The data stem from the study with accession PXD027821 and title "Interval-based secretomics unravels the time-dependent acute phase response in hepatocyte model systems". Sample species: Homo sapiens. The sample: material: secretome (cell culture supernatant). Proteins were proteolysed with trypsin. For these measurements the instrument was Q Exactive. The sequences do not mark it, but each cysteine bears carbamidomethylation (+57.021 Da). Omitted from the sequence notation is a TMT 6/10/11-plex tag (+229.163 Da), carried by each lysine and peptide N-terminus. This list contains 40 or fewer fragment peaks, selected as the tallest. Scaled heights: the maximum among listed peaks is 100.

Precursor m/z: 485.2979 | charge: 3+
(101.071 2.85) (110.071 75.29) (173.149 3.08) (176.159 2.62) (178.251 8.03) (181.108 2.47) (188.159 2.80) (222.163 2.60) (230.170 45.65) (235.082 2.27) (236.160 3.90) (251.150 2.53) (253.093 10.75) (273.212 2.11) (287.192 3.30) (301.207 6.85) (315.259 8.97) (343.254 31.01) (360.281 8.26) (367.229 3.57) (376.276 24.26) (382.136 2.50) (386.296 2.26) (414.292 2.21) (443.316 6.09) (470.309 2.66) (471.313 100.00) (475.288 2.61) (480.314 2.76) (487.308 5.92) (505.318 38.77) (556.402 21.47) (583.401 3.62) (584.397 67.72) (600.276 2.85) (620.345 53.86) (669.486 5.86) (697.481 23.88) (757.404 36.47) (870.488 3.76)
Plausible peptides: {"IQLIHDEK": "confident, 99%"}
Calculated monoisotopic mass: 1452.8706 Da
Precursor mass error: +0.9 ppm
Share of listed intensity explained: 89%
Order taken from the database: none
Fragment ions: Imm-Q at 101.07, Imm-H at 110.07, cleaved tag at 230.17, IH internal at 251.15, HD internal at 253.09, a1+ at 315.26, b1+ at 343.25, y1+ at 376.28, HDE internal at 382.14, a2+ at 443.32, b2+ at 471.31, b6++ at 475.29, y2-H2O+ at 487.31, y2+ at 505.32, a3+ at 556.40, b3+ at 584.40, y3+ at 620.35, a4+ at 669.49, b4+ at 697.48, y4+ at 757.40, y5+ at 870.49